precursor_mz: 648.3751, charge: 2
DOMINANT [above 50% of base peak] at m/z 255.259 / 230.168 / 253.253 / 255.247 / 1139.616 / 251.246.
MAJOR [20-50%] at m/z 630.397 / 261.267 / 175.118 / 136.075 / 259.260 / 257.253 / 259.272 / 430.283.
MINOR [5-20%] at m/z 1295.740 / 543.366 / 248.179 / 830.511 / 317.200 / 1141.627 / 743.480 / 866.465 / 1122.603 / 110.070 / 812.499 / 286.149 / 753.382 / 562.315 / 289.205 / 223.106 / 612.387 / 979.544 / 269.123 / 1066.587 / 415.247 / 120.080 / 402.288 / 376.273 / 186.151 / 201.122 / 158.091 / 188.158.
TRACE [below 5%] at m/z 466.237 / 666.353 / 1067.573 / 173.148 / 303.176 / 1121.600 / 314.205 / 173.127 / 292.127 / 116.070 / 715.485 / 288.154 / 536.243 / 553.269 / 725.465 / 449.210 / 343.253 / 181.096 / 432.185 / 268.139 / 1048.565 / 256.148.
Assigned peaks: 136.08 = imm. Y | 158.09 = y1-NH3 | 175.12 = y1 | 230.17 = cleaved tag | 286.15 = y2-NH3 | 288.15 = SLS internal | 289.21 = a1 | 303.18 = y2 | 314.21 = LLS internal | 317.20 = b1 | 402.29 = a2 | 430.28 = b2 | 449.21 = y3-NH3 | 466.24 = y3 | 536.24 = y4-NH3 | 543.37 = b3 | 553.27 = y4 | 612.39 = b4-H2O | 630.40 = b4 | 666.35 = y5 | 715.49 = a5 | 725.47 = b5-H2O | 743.48 = b5 | 753.38 = y6 | 812.50 = b6-H2O | 830.51 = b6 | 866.47 = y7 | 979.54 = y8 | 1295.74 = p
Peptide: [TMT6plex]-SLLSLSYQR (confidence 0.99)
Chemical formula: C55[13C]4H99N14[15N]O17
Theoretical neutral mass: 1294.7448 Da
Precursor error: -7.1 ppm
Intensity explained: 39%
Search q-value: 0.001
Taxon: Mytilus galloprovincialis
Termini: one end was not made by the enzyme

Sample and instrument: Derived from Mytilus galloprovincialis. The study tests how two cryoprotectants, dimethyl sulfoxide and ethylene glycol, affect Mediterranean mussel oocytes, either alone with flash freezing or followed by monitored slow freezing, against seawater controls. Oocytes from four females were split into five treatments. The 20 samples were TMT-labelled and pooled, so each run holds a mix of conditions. The sample: material: oocytes; multiplexed conditions: seawater control, DMSO 1.5 M, ethylene glycol 1.5 M, each cryoprotectant with flash freezing or monitored slow freezing; fraction: 7. Proteins were cut into peptides with trypsin. Note that the instrument was LTQ Orbitrap Elite.